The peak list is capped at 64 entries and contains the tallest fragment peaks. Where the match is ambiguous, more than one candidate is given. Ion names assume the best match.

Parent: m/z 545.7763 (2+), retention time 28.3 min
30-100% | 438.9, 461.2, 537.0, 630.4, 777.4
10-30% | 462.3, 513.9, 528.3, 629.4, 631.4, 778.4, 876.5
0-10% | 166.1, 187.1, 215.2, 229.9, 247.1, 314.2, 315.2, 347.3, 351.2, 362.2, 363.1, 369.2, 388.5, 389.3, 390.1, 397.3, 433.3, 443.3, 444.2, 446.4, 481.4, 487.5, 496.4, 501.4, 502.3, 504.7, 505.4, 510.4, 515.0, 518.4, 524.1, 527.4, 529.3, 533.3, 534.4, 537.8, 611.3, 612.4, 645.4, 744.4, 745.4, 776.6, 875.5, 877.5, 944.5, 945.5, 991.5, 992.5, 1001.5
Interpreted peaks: 215.2 [b2], 314.2 [b3], 347.3 [y3], 389.3 [y7^2], 433.3 [a4], 438.9 [y8^2], 443.3 [b4-18], 444.2 [b4-18 M+1], 461.2 [b4], 462.3 [y4], 496.4 [y9^2], 537.0 [p-18^2], 629.4 [b6], 630.4 [y6], 631.4 [y6 M+1], 744.4 [b7], 745.4 [b7 M+1], 777.4 [y7], 778.4 [y7 M+1], 876.5 [y8], 877.5 [y8 M+1], 944.5 [b9], 945.5 [b9 M+1], 991.5 [y9], 992.5 [y9 M+1]
Putative peptide: VDVM[+15.9949]PAN[+0.9840]TVK
Estimated probability: 99%
PTMs: oxidation on M4 and deamidation on N7
Elemental formula: C46H79N11O17S
Precursor error: +0.4 ppm
Bond coverage: 7 of 9
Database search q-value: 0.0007
Protein's organism: Clostridioides difficile
Order not fixed by the main ion series: P5-A6, T8-V9

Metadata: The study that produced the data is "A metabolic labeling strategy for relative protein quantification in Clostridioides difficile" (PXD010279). The sample comes from Clostridioides difficile 630. Sample details: strain: 630Δerm; material: cells; extract: cytosolic protein fraction; medium: brain heart infusion (BHI) complex medium; time: late exponential phase; internal standard: 15N-labelled cells grown on 15N-CDCM. For digestion, trypsin was used. Tandem mass spectra were obtained on LTQ Orbitrap Velos by means of CID fragmentation. Fragment tolerance: 0.5 m/z.